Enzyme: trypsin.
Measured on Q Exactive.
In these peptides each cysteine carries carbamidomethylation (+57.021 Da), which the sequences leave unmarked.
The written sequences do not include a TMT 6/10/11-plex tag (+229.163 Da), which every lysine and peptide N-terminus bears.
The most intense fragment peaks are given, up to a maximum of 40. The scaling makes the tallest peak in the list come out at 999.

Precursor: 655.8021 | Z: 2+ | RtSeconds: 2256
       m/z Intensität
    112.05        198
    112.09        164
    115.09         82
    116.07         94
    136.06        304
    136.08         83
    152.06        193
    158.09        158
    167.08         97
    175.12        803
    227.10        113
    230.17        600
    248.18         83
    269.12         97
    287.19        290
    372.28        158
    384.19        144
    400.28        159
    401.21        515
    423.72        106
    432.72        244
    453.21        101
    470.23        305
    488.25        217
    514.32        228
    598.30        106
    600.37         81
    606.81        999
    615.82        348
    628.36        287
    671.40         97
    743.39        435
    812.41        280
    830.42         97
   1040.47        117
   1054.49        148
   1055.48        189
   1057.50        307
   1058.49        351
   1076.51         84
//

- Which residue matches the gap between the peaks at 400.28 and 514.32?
  Gap: 114.04 | Match: asparagine (N) | Residue mass: 114.04

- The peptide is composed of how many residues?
  The peptide has 9 residues.

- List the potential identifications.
  GLNNDS[Phospho]PER
Est. probability: 0.99
Also possible: none

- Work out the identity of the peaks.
  606.81 = precursor-H3PO4^2; 175.12 = y1; 230.17 = whole tag; 401.21 = y3; 743.39 = b5; 470.23 = y4-H3PO4; 287.19 = b1; 628.36 = b4; 812.41 = b6-H3PO4; 514.32 = b3; 112.09 = imm. R-NH3; 400.28 = b2; 158.09 = y1-NH3; 372.28 = a2; 384.19 = y3-NH3; 227.10 = internal PE; 600.37 = a4

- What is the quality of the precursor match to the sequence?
  The mass error is +2.3 ppm, as the calculated m/z is 655.8006.

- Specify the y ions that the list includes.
  y1 and y3.